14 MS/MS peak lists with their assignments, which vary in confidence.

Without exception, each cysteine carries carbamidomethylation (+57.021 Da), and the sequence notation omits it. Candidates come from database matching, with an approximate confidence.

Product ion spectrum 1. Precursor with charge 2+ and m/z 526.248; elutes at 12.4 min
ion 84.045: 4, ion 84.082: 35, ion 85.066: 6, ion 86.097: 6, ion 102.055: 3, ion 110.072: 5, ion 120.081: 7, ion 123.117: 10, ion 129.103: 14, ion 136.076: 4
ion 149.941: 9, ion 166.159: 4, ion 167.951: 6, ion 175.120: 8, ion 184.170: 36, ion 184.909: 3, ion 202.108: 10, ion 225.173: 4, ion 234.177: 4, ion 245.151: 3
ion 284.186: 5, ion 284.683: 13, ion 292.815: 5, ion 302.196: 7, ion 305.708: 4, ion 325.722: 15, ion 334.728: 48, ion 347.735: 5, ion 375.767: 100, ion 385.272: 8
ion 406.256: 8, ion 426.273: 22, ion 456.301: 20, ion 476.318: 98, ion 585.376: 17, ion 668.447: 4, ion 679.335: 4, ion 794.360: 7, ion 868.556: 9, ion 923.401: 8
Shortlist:
- KEDLMMER [probable]
Fragment matches:
Imm-E-H2O	84.045
Imm-K-NH3	84.082
Imm-L/I	86.097
Imm-E	102.055
y1	175.120
y5	679.335
y6	794.360
y7	923.401

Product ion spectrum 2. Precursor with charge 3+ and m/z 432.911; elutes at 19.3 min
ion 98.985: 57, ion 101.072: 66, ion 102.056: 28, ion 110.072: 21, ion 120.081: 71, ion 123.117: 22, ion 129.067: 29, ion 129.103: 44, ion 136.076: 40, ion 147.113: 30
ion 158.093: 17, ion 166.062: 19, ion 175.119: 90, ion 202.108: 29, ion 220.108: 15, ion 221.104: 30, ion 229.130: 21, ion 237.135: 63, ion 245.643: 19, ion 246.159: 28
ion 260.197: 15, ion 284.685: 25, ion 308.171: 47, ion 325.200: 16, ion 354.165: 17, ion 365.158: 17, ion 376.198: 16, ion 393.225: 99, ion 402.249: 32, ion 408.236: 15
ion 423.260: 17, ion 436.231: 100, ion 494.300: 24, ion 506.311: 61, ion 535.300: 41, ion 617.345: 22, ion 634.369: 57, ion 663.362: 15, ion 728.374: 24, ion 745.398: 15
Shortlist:
- VHAQVQQLFAR [confident]
Fragment matches:
Imm-Q	101.072
Imm-H	110.072
Imm-F	120.081
y1-NH3	158.093
y1	175.119
y2-NH3	229.130
b2	237.135
y2	246.159
b3	308.171
y3-NH3	376.198
y3	393.225
a4	408.236
b4	436.231
y4	506.311
b5	535.300
y5-NH3	617.345
y5	634.369
b6	663.362
y6-NH3	745.398

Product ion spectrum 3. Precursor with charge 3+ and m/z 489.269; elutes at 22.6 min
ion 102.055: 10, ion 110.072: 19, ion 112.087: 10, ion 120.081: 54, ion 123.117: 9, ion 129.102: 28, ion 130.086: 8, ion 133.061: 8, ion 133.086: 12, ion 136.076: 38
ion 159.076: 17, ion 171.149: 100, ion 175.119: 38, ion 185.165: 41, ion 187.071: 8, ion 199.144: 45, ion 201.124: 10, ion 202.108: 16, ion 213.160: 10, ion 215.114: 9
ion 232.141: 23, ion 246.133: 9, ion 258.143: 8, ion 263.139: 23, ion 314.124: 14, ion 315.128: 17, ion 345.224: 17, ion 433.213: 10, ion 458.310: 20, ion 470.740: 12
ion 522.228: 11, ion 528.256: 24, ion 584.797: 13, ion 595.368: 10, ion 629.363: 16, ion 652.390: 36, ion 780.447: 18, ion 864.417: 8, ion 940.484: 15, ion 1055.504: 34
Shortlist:
- VVVIDCQGHLLGR [confident]
Fragment matches:
Imm-H	110.072
Imm-R-NH3	112.087
a2	171.149
y1	175.119
internal VI-CO	185.165
b2	199.144
internal VI	213.160
y2-NH3	215.114
y2	232.141
y3	345.224
y4	458.310
y8++	470.740
y9++	528.256
y10++	584.797
y5	595.368
y6	652.390
y7	780.447
y8	940.484
y9	1055.504

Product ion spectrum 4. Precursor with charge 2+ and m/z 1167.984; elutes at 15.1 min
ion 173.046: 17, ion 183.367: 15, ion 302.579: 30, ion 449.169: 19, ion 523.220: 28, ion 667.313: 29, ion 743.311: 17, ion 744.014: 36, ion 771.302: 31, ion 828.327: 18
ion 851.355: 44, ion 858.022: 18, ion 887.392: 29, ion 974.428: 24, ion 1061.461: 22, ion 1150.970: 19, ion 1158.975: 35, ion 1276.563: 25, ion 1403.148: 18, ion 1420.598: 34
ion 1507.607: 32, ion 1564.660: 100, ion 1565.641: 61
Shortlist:
- (-17.03)-QSSYGQHGSGSSQSSGYGQYGSR [probable]
Fragment matches:
b4	449.169
y6	667.313
a7	743.311
b7	771.302
b8	828.327
y17++	851.355
y8	887.392
y9	974.428
y10	1061.461
precursor-H2O++	1158.975
y12	1276.563
y14	1420.598
y16	1564.660

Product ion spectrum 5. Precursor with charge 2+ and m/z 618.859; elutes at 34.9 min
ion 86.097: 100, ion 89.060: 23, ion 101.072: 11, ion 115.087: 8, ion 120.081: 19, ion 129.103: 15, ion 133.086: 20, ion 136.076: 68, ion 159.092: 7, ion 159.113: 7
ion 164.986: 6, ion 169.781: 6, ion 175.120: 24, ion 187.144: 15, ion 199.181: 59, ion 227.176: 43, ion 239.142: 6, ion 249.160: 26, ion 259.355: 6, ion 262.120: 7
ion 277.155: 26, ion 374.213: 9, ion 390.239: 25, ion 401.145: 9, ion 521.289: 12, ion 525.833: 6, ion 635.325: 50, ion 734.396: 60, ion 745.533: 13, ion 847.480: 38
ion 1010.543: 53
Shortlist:
- LLYLVNFGAAR [confident]
Fragment matches:
Imm-L/I	86.097
Imm-F	120.081
Imm-Y	136.076
y1	175.120
a2	199.181
b2	227.176
internal LY-CO	249.160
internal NF	262.120
internal LY	277.155
y4	374.213
b3	390.239
y5	521.289
y6	635.325
y7	734.396
y8	847.480
y9	1010.543

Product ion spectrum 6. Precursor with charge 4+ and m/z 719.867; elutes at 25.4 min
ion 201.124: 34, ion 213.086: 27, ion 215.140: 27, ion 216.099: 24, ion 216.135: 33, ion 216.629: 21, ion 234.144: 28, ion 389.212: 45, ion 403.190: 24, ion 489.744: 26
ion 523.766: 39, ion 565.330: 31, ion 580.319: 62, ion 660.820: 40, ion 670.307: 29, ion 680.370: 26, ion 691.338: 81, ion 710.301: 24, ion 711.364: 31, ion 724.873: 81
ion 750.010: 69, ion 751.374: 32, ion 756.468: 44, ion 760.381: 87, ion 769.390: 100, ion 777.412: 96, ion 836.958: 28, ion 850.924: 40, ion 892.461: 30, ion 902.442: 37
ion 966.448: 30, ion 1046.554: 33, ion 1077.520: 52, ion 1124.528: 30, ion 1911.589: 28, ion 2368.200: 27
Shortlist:
- KSVTENHHLIYGSAYVGENPDAFISK [possible]
- KSVTENHHLIYGSAYVGENPDAFLSK [possible]
Fragment matches (top candidate):
internal VT	201.124
internal PD	213.086
internal GSA	216.099
b2	216.135
y2	234.144
y7++	389.212
b9++	523.766
y5	565.330
b10++	580.319
y6	680.370
b13-H2O++	724.873
y7-NH3	760.381
b14++	769.390
y7	777.412
b15++	850.924
b9	1046.554
y10	1077.520

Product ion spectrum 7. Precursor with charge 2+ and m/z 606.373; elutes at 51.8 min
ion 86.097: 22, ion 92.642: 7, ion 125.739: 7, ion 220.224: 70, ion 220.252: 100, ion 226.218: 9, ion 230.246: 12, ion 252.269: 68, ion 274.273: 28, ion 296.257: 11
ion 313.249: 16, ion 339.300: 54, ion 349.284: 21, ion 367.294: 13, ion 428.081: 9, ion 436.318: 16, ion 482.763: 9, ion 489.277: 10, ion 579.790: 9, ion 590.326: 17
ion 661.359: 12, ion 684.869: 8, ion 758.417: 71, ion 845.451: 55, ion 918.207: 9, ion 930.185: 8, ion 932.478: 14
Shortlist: no peptide assigned

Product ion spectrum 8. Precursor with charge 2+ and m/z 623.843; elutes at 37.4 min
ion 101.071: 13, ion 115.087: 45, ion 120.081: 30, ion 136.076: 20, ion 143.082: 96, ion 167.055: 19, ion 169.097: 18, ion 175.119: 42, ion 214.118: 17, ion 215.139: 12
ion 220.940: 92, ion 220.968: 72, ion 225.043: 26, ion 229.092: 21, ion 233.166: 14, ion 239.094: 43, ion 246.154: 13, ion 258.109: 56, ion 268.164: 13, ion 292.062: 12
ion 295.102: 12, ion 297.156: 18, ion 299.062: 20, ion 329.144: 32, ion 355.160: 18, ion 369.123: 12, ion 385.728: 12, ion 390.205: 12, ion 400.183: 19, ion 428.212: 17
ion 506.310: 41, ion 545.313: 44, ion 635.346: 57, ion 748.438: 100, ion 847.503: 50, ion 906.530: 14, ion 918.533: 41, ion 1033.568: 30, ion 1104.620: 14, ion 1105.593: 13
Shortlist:
- AADAASTVKTRR [unlikely]
Fragment matches:
a2	115.087
b2	143.082
y1	175.119
b3	258.109
b4	329.144
b5	400.183
y7	847.503
y8	918.533
y10	1104.620

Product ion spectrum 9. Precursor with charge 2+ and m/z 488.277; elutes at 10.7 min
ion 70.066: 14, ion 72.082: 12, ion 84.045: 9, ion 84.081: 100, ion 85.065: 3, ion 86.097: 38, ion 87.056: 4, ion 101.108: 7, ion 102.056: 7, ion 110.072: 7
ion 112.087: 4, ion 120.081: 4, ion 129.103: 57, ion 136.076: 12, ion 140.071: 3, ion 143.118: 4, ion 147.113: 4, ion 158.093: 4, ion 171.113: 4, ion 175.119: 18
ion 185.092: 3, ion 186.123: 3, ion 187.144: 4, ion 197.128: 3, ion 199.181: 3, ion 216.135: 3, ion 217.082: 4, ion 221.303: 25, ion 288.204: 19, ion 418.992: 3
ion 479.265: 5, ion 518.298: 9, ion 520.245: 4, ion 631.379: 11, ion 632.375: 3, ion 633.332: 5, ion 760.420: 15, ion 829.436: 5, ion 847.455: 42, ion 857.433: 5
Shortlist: none found

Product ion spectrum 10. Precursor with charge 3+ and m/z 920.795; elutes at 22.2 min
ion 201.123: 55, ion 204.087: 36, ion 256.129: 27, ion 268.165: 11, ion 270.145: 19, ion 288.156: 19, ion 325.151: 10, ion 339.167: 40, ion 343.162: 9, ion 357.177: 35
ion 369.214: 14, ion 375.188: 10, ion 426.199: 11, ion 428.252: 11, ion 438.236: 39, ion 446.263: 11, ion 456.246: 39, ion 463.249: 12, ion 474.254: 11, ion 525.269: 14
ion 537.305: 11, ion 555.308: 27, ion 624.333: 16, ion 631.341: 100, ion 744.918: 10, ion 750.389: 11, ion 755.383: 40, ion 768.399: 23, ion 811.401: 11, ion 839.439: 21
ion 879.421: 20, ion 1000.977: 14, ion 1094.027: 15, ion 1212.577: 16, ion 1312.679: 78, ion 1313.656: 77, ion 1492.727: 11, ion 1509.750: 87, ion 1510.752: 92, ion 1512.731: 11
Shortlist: no peptide assigned

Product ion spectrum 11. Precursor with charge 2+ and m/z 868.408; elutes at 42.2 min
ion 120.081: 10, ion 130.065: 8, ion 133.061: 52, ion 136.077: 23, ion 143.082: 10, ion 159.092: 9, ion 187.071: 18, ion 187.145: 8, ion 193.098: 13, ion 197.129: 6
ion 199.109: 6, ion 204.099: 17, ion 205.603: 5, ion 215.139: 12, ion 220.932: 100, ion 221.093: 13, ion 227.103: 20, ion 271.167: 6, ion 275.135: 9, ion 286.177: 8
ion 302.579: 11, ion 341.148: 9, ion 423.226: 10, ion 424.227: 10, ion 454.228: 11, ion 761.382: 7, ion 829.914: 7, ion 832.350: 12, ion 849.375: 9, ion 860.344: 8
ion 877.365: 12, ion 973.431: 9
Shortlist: no reliable match

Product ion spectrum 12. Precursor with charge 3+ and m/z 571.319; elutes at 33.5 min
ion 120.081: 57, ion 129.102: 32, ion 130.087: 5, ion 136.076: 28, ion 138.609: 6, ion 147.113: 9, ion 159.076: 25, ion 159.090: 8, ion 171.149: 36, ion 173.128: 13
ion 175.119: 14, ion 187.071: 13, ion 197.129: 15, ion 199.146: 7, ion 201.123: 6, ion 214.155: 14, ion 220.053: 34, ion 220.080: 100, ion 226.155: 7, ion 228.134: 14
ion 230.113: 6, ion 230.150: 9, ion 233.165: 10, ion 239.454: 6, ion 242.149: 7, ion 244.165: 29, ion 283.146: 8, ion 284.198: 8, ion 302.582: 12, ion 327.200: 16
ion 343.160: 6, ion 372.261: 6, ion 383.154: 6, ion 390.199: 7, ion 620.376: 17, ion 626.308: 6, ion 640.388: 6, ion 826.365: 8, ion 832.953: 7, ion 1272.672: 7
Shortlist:
- VVQLFYDNIFTKPK [probable]
Fragment matches:
Imm-F	120.081
y1-H2O	129.102
y1-NH3	130.087
Imm-Y	136.076
y1	147.113
a2	171.149
b2	199.146
y2-H2O	226.155
y2	244.165
b3	327.200
internal DNI	343.160
y3	372.261
y5	620.376
y10	1272.672

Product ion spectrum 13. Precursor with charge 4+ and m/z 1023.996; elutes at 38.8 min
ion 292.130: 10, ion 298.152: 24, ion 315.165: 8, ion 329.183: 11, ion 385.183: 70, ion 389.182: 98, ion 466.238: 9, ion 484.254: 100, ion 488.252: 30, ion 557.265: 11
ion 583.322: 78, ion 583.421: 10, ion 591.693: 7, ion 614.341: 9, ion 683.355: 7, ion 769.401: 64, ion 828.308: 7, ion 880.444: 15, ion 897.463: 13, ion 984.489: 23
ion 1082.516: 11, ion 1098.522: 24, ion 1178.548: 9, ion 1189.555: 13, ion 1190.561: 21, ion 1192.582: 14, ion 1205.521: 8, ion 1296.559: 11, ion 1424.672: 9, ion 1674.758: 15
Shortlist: no confident match

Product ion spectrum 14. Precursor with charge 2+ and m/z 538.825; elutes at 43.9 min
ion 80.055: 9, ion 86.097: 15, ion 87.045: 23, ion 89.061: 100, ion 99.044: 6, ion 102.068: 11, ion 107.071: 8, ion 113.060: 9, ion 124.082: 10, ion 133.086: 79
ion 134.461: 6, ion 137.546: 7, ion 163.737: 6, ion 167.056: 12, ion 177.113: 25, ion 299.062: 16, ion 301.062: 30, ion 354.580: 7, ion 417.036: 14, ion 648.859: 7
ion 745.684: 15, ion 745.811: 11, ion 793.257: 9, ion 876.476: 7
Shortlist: no confident match

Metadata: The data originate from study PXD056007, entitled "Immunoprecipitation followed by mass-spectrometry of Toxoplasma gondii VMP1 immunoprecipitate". The analysed material came from Toxoplasma gondii RH. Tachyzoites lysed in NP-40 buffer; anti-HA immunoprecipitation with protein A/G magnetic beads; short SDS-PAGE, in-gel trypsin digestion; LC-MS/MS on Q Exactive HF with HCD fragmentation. Sample details: strain: RH TIR1; material: tachyzoites grown in human foreskin fibroblasts; genotype: VMP1 auxin-inducible degron, HA-tagged; treatment: no auxin (IAA); time: 48 h post-infection; extract: anti-HA immunoprecipitate. The protein sample was treated with trypsin for digestion. MS/MS on Q Exactive HF, fragmentation by HCD.